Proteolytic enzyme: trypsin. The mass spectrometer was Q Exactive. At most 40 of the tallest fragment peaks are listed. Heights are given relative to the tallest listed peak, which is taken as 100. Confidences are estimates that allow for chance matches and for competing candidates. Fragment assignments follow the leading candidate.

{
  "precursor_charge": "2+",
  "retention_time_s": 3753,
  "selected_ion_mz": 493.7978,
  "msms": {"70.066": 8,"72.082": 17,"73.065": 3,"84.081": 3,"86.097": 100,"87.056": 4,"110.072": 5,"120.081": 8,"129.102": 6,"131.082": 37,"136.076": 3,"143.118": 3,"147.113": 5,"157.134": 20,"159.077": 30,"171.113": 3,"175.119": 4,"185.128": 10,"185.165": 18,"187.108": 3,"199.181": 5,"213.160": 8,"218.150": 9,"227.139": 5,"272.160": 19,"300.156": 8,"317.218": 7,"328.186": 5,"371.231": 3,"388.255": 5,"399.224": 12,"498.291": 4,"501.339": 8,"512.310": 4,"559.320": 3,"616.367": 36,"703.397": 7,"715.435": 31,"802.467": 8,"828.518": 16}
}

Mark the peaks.
147.113 -> y1 +K | 218.150 -> y2 +A | 317.218 -> y3 +V | 388.255 -> y4 +A | 501.339 -> y5 +L | 616.367 -> y6 +D | 715.435 -> y7 +V | 828.518 -> y8 +L | 159.077 -> b2 +SA | 272.160 -> b3 +L | 371.231 -> b4 +V | 129.102 -> y1-H2O | 131.082 -> a2 | 143.118 -> int(AV-CO) | 157.134 -> int(AL-CO) | 171.113 -> int(AV) | 185.128 -> int(AL) | 185.165 -> int(LV-CO) | 213.160 -> int(LV) | 300.156 -> int(DLA) | 328.186 -> int(LVD) | 399.224 -> int(ALVD) | 72.082 -> imm V | 84.081 -> imm K-NH3 | 86.097 -> imm L/I

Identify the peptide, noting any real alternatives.
SALVDLAVAK (confident)

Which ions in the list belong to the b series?
b2, b3 and b4.

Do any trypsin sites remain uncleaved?
No.

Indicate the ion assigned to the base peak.
The peak at m/z 86.097 belongs to imm L/I, i.e. the immonium ion of leucine or isoleucine.

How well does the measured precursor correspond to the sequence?
The theoretical m/z is 493.7977, which gives an error of +0.3 ppm.